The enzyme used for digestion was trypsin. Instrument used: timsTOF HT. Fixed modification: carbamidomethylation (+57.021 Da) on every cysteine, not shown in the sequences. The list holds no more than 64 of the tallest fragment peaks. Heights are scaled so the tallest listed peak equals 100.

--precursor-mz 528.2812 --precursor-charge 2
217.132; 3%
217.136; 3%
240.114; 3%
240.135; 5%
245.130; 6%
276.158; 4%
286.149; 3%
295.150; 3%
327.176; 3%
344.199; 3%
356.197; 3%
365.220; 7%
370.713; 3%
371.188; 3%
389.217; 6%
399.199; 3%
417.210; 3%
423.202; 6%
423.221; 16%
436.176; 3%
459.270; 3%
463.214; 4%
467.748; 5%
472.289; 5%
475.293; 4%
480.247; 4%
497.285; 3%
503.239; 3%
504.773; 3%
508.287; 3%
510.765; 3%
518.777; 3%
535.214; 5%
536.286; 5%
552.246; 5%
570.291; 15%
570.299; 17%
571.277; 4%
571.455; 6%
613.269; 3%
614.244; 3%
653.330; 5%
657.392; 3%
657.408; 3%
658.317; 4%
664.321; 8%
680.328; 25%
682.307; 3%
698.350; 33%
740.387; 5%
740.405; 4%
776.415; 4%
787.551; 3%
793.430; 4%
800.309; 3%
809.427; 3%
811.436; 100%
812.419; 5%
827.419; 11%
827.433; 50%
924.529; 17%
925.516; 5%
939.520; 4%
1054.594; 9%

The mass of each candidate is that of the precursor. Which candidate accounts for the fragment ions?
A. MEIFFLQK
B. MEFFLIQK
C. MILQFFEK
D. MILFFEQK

Answer: C
Matching b and y ions: 1 for A, 1 for B, 7 for C and 4 for D.

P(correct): 99%
Peak assignments: a2 at 217.136 | b2 at 245.130 | y2 at 276.158 | int. LQF at 389.217 | int. QFF at 423.202 | y3 at 423.221 | int. LQFF at 536.286 | int. QFFE at 552.246 | y4 at 570.291 | y5-H2O at 680.328 | y5 at 698.350 | y6-H2O at 793.430 | y6 at 811.436 | y7 at 924.529